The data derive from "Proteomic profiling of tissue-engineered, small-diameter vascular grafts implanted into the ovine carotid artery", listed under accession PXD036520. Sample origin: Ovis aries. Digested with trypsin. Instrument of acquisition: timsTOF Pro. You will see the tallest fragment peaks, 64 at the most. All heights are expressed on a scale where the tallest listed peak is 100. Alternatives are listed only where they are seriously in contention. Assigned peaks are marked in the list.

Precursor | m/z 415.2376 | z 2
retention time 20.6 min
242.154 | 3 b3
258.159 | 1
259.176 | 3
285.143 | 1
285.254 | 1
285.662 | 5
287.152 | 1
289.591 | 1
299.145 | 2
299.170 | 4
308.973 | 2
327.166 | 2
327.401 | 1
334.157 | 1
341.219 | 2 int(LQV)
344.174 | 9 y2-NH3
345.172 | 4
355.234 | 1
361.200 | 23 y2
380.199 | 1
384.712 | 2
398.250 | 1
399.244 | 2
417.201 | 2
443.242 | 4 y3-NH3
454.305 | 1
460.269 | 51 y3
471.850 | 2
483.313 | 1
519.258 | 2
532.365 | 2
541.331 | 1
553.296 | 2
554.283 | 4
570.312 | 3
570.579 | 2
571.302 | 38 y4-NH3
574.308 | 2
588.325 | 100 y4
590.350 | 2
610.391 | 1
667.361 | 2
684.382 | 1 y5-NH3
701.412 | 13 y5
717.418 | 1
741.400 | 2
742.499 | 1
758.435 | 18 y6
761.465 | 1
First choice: AGLQVWR
Conf.: 0.99
Modified residues: none; Error: +0.0 ppm; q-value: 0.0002; Stretches of unproven order: W6-R7